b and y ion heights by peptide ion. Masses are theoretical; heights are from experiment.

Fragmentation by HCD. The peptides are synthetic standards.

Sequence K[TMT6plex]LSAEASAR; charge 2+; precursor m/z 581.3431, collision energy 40
-----
175.119; 100 <y1+>,
246.156; 11 <y2+>,
333.188; 8 <y3+>,
379.734; 5 <b5++>,
404.225; 56 <y4+>,
471.349; 28 <b2+>,
533.268; 5 <y5+>,
558.381; 24 <b3+>,
604.305; 8 <y6+>,
629.418; 34 <b4+>,
691.337; 17 <y7+>,
758.461; 49 <b5+>,
804.421; 8 <y8+>,
829.498; 17 <b6+>,
916.530; 17 <b7+>
-----

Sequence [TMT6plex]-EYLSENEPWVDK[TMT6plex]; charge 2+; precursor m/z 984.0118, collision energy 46
-----
359.213; 100 <b1+>,
376.276; 47 <y1+>,
491.303; 13 <y2+>,
522.276; 59 <b2+>,
590.371; 9 <y3+>,
635.360; 27 <b3+>,
722.392; 16 <b4+>,
776.450; 3 <y4+>,
851.435; 12 <b5+>,
873.503; 5 <y5+>,
965.478; 9 <b6+>,
1094.520; 4 <b7+>
-----

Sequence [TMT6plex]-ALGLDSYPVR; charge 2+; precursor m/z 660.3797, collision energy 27
-----
175.119; 25 <y1+>,
301.207; 18 <b1+>,
371.240; 7 <y3+>,
414.291; 13 <b2+>,
471.313; 4 <b3+>,
534.303; 2 <y4+>,
584.397; 5 <b4+>,
621.336; 100 <y5+>,
699.424; 95 <b5+>,
736.362; 4 <y6+>,
786.456; 11 <b6+>,
849.446; 3 <y7+>,
906.468; 11 <y8+>,
949.519; 20 <b7+>,
1019.552; 11 <y9+>,
1145.640; 8 <b9+>
-----

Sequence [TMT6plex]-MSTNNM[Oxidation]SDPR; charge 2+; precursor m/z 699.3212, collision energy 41
-----
175.119; 19 <y1+>,
272.172; 100 <y2+>,
361.211; 6 <b1+>,
448.243; 5 <b2+>,
549.290; 3 <b3+>,
663.333; 5 <b4+>,
777.376; 6 <b5+>,
1126.471; 1 <b8+>
-----

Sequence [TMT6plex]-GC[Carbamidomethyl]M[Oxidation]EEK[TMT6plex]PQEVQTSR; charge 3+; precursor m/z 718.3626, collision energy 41
-----
175.119; 49 <y1+>,
262.151; 11 <y2+>,
287.192; 16 <b1+>,
363.199; 9 <y3+>,
447.222; 17 <b2+>,
491.257; 16 <y4+>,
590.326; 35 <y5+>,
605.304; 30 <b6++>,
651.372; 36 <y9++>,
715.894; 17 <y10++>,
717.860; 4 <b8++>,
719.368; 15 <y6+>,
780.415; 16 <y11++>,
782.381; 18 <b9++>,
847.427; 9 <y7+>,
895.945; 4 <b11++>,
944.480; 100 <y8+>,
946.468; 3 <b12++>
-----

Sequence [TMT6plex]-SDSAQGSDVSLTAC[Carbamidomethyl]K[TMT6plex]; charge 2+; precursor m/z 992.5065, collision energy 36
-----
317.202; 22 <b1+>,
376.276; 50 <y1+>,
432.229; 100 <b2+>,
519.261; 37 <b3+>,
536.306; 56 <y2+>,
590.298; 40 <b4+>,
607.344; 50 <y3+>,
708.391; 46 <y4+>,
718.357; 39 <b5+>,
775.378; 13 <b6+>,
821.475; 17 <y5+>,
834.409; 3 <y14++>,
862.410; 9 <b7+>,
908.507; 34 <y6+>,
977.437; 66 <b8+>,
1007.576; 29 <y7+>,
1076.506; 17 <b9+>,
1122.603; 7 <y8+>,
1163.538; 15 <b10+>,
1209.635; 6 <y9+>,
1266.656; 15 <y10+>,
1276.622; 7 <b11+>,
1377.670; 9 <b12+>,
1394.715; 4 <y11+>,
1448.707; 3 <b13+>,
1465.752; 2 <y12+>,
1552.784; 4 <y13+>
-----

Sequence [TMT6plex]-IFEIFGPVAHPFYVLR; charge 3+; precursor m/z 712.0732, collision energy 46
-----
175.119; 23 <y1+>,
288.203; 4 <y2+>,
343.254; 30 <b1+>,
387.271; 3 <y3+>,
490.323; 26 <b2+>,
550.335; 8 <y4+>,
619.365; 100 <b3+>,
697.403; 7 <y5+>,
732.449; 47 <b4+>,
794.456; 42 <y6+>,
879.518; 16 <b5+>,
896.483; 1 <y15++>,
931.515; 5 <y7+>,
936.539; 31 <b6+>,
1002.552; 5 <y8+>,
1101.620; 2 <y9+>,
1132.660; 3 <b8+>,
1255.695; 2 <y11+>,
1402.763; 1 <y12+>
-----

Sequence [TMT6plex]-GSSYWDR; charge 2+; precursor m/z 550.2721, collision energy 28
-----
175.119; 100 <y1+>,
287.192; 3 <b1+>,
290.146; 2 <y2+>,
374.224; 2 <b2+>,
461.256; 4 <b3+>,
624.319; 14 <b4+>,
810.398; 6 <b5+>,
925.425; 28 <b6+>
-----

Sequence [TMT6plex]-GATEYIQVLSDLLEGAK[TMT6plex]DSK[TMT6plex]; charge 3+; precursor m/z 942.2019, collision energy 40
-----
287.192; 11 <b1+>,
358.229; 16 <b2+>,
376.276; 16 <y1+>,
459.276; 14 <b3+>,
463.308; 54 <y2+>,
468.300; 3 <y4++>,
503.818; 3 <y5++>,
532.329; 23 <y6++>,
578.335; 14 <y3+>,
588.319; 72 <b4+>,
596.851; 9 <y7++>,
653.393; 9 <y8++>,
709.935; 19 <y9++>,
751.382; 100 <b5+>,
810.964; 8 <y11++>,
864.466; 63 <b6+>,
867.506; 8 <y12++>,
917.040; 4 <y13++>,
935.593; 11 <y4+>,
992.525; 75 <b7+>,
1006.630; 7 <y5+>,
1063.651; 33 <y6+>,
1091.593; 29 <b8+>,
1124.135; 3 <b17++>,
1192.694; 24 <y7+>,
1204.677; 13 <b9+>,
1291.710; 3 <b10+>,
1305.778; 10 <y8+>,
1406.736; 13 <b11+>,
1418.862; 5 <y9+>,
1519.821; 3 <b12+>,
1620.921; 7 <y11+>,
1734.005; 4 <y12+>
-----

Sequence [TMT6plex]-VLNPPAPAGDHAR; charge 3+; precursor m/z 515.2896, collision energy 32
-----
175.119; 3 <y1+>,
313.654; 2 <y6++>,
329.239; 6 <b1+>,
362.180; 33 <y7++>,
383.215; 14 <y3+>,
442.323; 11 <b2+>,
446.225; 2 <y9++>,
494.752; 15 <y10++>,
555.263; 10 <y5+>,
556.366; 100 <b3+>,
626.300; 12 <y6+>,
653.418; 3 <b4+>,
723.353; 54 <y7+>,
794.390; 12 <y8+>,
821.508; 12 <b6+>,
891.443; 16 <y9+>
-----

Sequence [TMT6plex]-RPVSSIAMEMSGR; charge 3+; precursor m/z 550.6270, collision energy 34
-----
175.119; 25 <y1+>,
193.639; 8 <b1++>,
232.140; 5 <y2+>,
291.700; 3 <b3++>,
319.172; 15 <y3+>,
335.216; 8 <b4++>,
355.652; 7 <y6++>,
378.732; 42 <b5++>,
386.271; 6 <b1+>,
435.274; 43 <b6++>,
450.213; 60 <y4+>,
470.793; 78 <b7++>,
536.313; 45 <b8++>,
579.255; 57 <y5+>,
600.834; 100 <b9++>,
666.354; 19 <b10++>,
709.870; 15 <b11++>,
710.296; 60 <y6+>,
738.381; 8 <b12++>,
756.457; 10 <b5+>,
781.333; 74 <y7+>,
869.541; 9 <b6+>,
894.417; 10 <y8+>,
940.578; 14 <b7+>,
981.449; 8 <y9+>,
1068.481; 6 <y10+>,
1071.618; 2 <b8+>,
1200.661; 4 <b9+>,
1264.602; 5 <y12+>
-----

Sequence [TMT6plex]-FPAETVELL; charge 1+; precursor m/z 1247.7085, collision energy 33
-----
377.239; 100 <b1+>,
474.291; 9 <b2+>,
545.328; 20 <b3+>,
674.371; 51 <b4+>,
775.419; 51 <b5+>,
871.477; 11 <y8+>,
874.487; 40 <b6+>,
1003.530; 73 <b7+>,
1116.614; 30 <b8+>
-----

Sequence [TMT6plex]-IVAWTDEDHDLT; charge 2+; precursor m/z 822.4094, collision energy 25
-----
343.254; 4 <b1+>,
442.323; 3 <b2+>,
485.235; 5 <y4+>,
513.360; 3 <b3+>,
600.262; 2 <y5+>,
648.825; 12 <b9++>,
699.439; 2 <b4+>,
706.338; 100 <b10++>,
729.305; 3 <y6+>,
762.880; 68 <b11++>,
800.487; 1 <b5+>,
915.514; 5 <b6+>,
1044.556; 4 <b7+>,
1159.583; 9 <b8+>,
1301.564; 1 <y11+>
-----